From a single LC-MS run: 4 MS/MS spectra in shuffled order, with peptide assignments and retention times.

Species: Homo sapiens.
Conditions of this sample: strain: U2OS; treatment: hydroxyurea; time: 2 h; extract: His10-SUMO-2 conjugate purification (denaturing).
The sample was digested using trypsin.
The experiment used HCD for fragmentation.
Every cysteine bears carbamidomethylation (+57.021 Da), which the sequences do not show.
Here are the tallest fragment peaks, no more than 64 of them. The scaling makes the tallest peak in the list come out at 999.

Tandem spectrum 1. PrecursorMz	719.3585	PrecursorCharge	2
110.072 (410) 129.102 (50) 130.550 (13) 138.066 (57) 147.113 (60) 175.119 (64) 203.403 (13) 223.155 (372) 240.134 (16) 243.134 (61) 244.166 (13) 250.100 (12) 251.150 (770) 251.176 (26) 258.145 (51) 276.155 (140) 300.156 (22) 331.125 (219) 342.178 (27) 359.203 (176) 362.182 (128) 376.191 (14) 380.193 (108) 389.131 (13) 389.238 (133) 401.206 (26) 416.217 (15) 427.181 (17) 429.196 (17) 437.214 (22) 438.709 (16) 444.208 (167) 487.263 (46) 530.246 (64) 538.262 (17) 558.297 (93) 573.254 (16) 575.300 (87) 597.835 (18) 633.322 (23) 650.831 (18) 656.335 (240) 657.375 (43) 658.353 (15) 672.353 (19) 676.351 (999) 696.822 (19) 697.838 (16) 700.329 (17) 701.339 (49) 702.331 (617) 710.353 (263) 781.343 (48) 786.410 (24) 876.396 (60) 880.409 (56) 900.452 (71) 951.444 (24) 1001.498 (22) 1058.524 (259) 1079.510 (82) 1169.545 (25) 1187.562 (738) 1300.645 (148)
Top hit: HLEGTNEVAQPSR
Reliability: high, 99%
Close rivals: none
What each peak is: imm. H at 110.072; y1 at 175.119; a2 at 223.155; internal-LE at 243.134; b2 at 251.150; internal-LEG at 300.156; y3-17 at 342.178; y3 at 359.203; b3-18 at 362.182; b3 at 380.193; internal-LEGT at 401.206; b4 at 437.214; internal-TNEV at 444.208; y4 at 487.263; b5 at 538.262; y5 at 558.297; y12(2+) at 650.831; y6 at 657.375; precursor-18(2+) at 710.353; b7 at 781.343; y7 at 786.410; b8 at 880.409; y8 at 900.452; b9 at 951.444; y9 at 1001.498; y10 at 1058.524; b10 at 1079.510; y11-18 at 1169.545; y11 at 1187.562; y12 at 1300.645
RT (min): 17.4

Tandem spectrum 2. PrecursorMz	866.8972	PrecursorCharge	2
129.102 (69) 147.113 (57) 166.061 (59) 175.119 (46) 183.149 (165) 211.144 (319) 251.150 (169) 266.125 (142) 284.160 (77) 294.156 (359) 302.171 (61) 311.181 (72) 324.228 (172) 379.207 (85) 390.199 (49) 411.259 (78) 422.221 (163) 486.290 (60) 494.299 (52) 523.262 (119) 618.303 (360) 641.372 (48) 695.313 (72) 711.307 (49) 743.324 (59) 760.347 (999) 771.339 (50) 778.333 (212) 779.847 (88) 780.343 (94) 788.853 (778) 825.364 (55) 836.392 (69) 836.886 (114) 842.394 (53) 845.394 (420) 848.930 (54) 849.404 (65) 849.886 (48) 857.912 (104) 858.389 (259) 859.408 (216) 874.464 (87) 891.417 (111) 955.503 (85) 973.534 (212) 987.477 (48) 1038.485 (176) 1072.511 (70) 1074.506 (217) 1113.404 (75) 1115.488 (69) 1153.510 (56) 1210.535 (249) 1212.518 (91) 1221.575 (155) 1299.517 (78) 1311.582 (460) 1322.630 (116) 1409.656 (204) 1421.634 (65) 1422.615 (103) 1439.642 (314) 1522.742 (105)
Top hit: (carb)-IHQTGDFLCPVCSR
Reliability: high, 99%
Close rivals: none
What each peak is: a1 at 129.102; y1 at 175.119; internal-HQ at 266.125; b2 at 294.156; b4 at 523.262; y5 at 618.303; b6 at 695.313; y6 at 778.333; b13(2+) at 779.847; y13-17(2+) at 780.343; y13(2+) at 788.853; precursor-17(2+) at 858.389; y7 at 891.417; y8 at 1038.485; b9 at 1115.488; y9 at 1153.510; y10 at 1210.535; y11 at 1311.582; y12-18 at 1421.634; y12-17 at 1422.615; y12 at 1439.642
RT (min): 71.5

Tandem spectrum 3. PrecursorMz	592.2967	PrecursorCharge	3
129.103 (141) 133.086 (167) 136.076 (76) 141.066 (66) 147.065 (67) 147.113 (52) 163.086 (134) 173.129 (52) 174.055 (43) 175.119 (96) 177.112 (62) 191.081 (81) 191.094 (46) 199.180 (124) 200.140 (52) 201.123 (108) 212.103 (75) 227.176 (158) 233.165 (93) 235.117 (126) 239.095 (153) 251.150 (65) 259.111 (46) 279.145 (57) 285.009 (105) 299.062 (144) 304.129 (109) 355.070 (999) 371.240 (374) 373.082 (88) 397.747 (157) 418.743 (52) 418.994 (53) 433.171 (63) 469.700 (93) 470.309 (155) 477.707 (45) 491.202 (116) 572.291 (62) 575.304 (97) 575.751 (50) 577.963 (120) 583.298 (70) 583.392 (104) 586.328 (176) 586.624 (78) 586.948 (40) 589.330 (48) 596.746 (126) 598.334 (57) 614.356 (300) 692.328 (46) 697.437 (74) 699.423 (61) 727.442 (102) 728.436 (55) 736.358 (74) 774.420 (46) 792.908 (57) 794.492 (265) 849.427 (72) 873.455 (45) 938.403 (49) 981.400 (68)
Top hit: (carb)-FINHHCEPNLVPVR
Reliability: high, 99%
Close rivals: none
What each peak is: a1 at 163.086; y1 at 175.119; b1 at 191.081; y3 at 371.240; y7(2+) at 397.747; y4 at 470.309; b7(2+) at 491.202; y5 at 583.392; precursor-17(3+) at 586.624; b9(2+) at 596.746; b5 at 692.328; y6 at 697.437; y12(2+) at 736.358; y13(2+) at 792.908; y7 at 794.492; b7 at 981.400
RT (min): 67.7

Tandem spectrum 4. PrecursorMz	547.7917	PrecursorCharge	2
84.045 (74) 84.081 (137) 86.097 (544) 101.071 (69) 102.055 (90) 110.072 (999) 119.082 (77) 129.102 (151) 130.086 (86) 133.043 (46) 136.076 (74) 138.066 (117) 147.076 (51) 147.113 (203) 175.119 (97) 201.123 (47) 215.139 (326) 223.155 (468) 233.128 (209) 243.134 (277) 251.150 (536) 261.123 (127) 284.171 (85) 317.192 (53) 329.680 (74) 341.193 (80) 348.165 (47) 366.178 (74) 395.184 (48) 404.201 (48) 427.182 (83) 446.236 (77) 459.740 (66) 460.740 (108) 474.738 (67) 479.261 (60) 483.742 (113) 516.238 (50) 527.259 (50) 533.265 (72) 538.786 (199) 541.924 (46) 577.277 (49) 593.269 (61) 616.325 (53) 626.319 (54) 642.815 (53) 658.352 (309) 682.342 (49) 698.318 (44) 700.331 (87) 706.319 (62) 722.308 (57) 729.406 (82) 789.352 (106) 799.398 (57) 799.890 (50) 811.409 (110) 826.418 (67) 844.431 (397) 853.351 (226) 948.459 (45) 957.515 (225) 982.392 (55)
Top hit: HLDLFQGHK
Reliability: high, 99%
Close rivals: none
What each peak is: imm. Q-17 at 84.045; imm. K-17 at 84.081; imm. L/I at 86.097; imm. Q at 101.071; imm. H at 110.072; y1-18 at 129.102; y1-17 at 130.086; y1 at 147.113; a2 at 223.155; b2 at 251.150; y2 at 284.171; y3 at 341.193; b3-18 at 348.165; b3 at 366.178; internal-LFQG at 446.236; b8(2+) at 474.738; b4 at 479.261; precursor-18(2+) at 538.786; y5 at 616.325; y6 at 729.406; b7 at 811.409; y7-18 at 826.418; y7 at 844.431; b8 at 948.459; y8 at 957.515
RT (min): 30.0